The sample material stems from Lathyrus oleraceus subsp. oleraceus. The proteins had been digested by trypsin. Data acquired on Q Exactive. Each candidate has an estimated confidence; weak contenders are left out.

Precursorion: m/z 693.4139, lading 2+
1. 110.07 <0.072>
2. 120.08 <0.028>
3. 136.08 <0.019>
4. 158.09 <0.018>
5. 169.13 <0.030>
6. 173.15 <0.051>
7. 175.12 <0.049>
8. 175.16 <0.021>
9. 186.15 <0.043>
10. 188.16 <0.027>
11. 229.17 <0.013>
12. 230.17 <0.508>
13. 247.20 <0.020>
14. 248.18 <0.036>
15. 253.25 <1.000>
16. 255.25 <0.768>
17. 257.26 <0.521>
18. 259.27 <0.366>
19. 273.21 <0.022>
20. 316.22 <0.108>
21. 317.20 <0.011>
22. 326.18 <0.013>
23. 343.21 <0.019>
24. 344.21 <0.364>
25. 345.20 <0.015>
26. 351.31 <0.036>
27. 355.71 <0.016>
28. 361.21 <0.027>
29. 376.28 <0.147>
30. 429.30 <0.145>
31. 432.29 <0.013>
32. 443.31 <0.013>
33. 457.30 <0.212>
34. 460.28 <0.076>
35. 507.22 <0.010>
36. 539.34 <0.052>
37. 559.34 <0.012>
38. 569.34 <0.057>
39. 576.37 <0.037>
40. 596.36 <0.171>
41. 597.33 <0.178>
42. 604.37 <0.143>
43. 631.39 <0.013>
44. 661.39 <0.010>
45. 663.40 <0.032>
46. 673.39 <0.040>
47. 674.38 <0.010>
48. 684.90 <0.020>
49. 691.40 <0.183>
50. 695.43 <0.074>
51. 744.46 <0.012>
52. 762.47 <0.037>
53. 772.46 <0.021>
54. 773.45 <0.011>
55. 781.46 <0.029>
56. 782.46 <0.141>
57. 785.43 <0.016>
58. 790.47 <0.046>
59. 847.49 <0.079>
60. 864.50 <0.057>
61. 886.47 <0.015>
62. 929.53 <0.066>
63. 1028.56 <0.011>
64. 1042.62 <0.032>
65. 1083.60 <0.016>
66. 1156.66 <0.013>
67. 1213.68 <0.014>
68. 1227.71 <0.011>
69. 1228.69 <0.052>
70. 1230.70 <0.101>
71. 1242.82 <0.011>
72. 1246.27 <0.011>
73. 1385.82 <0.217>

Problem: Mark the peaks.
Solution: whole tag (230.17), b_1 (344.21), p (1385.82), b_2 (457.30), b_4 (691.40), y_3 (596.36), y_1 (376.28), a_2 (429.30), b_3 (604.37), y_5 (782.46), a_1 (316.22), b_6 (847.49), y_4 (695.43), y_6 (929.53), y_2 (539.34), b_5 (790.47), b_4-H2O (673.39), a_5 (762.47), a_3 (576.37), y_7 (1042.62), a_4 (663.40), imm. F (120.08), b_5-H2O (772.46), p-NH3²⁺ (684.90), imm. Y (136.08)

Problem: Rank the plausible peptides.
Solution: [TMT6plex]-NLFSVGYK[TMT6plex], 0.99

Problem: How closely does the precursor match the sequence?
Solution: Calculated m/z 693.4133 implies an error of +0.9 ppm.

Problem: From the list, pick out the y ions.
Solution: y1, y2, y3, y4, y5, y6 and y7.